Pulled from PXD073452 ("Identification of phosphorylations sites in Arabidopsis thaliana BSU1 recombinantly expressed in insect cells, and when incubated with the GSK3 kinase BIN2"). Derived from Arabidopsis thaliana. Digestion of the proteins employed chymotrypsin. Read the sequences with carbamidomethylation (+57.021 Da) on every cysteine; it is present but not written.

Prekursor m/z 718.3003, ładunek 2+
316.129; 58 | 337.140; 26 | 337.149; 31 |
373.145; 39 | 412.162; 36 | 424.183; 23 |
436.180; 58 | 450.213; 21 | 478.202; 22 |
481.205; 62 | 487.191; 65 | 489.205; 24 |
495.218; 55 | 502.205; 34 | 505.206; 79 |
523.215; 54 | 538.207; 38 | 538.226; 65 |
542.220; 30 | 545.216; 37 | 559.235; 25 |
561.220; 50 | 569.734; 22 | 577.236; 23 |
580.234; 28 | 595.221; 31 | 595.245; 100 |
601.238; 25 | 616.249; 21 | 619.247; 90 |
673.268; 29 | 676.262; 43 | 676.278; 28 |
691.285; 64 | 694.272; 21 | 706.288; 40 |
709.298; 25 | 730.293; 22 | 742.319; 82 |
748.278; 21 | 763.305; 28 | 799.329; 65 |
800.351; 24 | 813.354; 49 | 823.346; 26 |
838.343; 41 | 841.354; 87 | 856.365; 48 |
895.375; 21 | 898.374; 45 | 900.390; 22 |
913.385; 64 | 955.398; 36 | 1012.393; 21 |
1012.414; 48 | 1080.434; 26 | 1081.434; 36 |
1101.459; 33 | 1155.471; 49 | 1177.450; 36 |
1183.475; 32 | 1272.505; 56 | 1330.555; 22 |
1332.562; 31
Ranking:
* SSSGGFGGGFGGGSGGGF - confident, 99%
Matched intensity: 53%; Bond coverage: 9 of 17; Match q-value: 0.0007; Source protein: Keratin, type I cytoskeletal 9 (KRT9, P35527); Observed mass: 1434.586 Da; Stretches of unproven order: S1-F6, G15-F18
Matched peaks: 337.149 (y(4)), 424.183 (y(5)), 481.205 (y(6)), 495.218 (a(6)), 505.206 (b(6)-H2O), 523.215 (b(6)), 538.226 (y(7)), 577.236 (y(8)-H2O), 580.234 (b(7)), 595.245 (y(8)), 619.247 (b(8)-H2O), 676.262 (b(9)-H2O), 694.272 (b(9)), 709.298 (p-H2O^2), 742.319 (y(9)), 799.329 (y(10)), 813.354 (a(10)), 823.346 (b(10)-H2O), 838.343 (y(11)-H2O), 841.354 (b(10)), 856.365 (y(11)), 895.375 (y(12)-H2O), 898.374 (b(11)), 913.385 (y(12)), 955.398 (b(12)), 1012.414 (b(13)), 1081.434 (b(14)-H2O), 1330.555 (y(17)-H2O)